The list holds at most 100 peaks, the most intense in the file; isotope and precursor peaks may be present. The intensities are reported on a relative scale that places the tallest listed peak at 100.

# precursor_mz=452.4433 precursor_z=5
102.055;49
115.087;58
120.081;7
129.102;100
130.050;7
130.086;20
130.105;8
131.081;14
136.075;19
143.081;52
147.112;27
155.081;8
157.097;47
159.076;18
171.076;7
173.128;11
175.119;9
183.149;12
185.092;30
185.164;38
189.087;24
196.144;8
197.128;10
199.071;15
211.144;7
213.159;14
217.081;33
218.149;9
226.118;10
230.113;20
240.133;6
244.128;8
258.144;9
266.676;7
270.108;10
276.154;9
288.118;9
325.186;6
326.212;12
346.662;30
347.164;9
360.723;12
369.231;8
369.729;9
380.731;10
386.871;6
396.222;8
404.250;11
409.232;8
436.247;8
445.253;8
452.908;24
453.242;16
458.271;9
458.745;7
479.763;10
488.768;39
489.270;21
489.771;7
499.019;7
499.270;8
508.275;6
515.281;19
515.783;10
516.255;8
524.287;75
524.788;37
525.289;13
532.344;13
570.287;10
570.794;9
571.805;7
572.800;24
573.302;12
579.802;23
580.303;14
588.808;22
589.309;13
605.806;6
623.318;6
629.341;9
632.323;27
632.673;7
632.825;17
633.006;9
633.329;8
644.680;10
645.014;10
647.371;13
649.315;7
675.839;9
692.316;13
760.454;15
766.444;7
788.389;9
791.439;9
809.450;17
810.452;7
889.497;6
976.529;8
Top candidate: AASPPLKGSVSSEASELDKKEK (confidence 99%)
Formula: C96H164N26O36
Calculated monoisotopic mass: 2257.1802 Da
Matched intensity: 58%
Backbone bonds with an ion: 16 of 21
Protein's organism: Homo sapiens
Neutral mass: 2257.180 Da
Fragment ions:
102.055 imm E
115.087 a2+
129.102 y1-H2O+
130.086 y1-NH3+
130.105 y1-H2O+ isotope
143.081 b2+
147.112 y1+
226.118 int GSV-H2O
230.113 b3+
244.128 int GSV
258.144 y2-H2O+
266.676 y4++
270.108 int SEA-H2O
276.154 y2+
288.118 int SEA
380.731 y6++
396.222 b9-H2O++
404.250 y3+
436.247 y7-H2O++
445.253 y7++
479.763 y8-H2O++
488.768 y8++
489.270 y8++ isotope
489.771 y8++ 2nd isotope
515.281 y9-H2O++
515.783 y9-H2O++ isotope
524.287 y9++
524.788 y9++ isotope
525.289 y9++ 2nd isotope
532.344 y4+
579.802 y10-H2O++
580.303 y10-H2O++ isotope
588.808 y10++
589.309 y10++ isotope
623.318 y11-H2O++
632.323 y11++
632.825 y11++ isotope
633.329 y11++ 2nd isotope
644.680 y18+++
645.014 y18+++ isotope
647.371 y5+
675.839 y12++
760.454 y6+
788.389 y15-H2O++
791.439 b9-H2O+
809.450 b9+
810.452 b9+ isotope
889.497 y7+
976.529 y8+

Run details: The sample analysed here came from Homo sapiens. Sample conditions: method: strong cation exchange fractionation; extract: strong cation exchange peptide fraction; fraction: SCX fraction 5. The peptides come from proteins digested with trypsin. Precursors were fragmented using HCD.